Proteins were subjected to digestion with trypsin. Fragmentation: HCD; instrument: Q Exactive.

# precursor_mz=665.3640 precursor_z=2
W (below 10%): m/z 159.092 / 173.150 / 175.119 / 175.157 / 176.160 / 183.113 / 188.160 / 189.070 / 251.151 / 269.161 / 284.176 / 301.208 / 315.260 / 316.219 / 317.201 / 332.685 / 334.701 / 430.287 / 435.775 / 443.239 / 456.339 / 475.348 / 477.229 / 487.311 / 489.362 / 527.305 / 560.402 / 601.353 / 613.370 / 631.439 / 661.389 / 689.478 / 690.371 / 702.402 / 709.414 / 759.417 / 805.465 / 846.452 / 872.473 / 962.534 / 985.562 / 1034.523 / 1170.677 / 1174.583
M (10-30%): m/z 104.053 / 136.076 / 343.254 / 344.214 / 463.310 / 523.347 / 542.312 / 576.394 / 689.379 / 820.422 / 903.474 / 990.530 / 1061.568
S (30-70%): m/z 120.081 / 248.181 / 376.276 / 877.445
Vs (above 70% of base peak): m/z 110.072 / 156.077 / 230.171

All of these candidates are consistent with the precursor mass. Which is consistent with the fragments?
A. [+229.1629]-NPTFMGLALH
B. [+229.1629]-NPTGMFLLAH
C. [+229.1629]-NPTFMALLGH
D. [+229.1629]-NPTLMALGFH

[+229.1629]-NPTFMGLALH, candidate A. b and y ions that find a matching peak: 9 for A, 5 for B, 5 for C and 3 for D.

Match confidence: very high
Labelled peaks:
104.05 imm M
110.07 imm H
120.08 imm F
156.08 y1
189.07 MG internal
230.17 whole tag
251.15 y2-H2O
269.16 y2
316.22 a1
344.21 b1
542.31 b3
661.39 a4
689.38 b4
820.42 b5
877.45 b6
962.53 a7
990.53 b7
1061.57 b8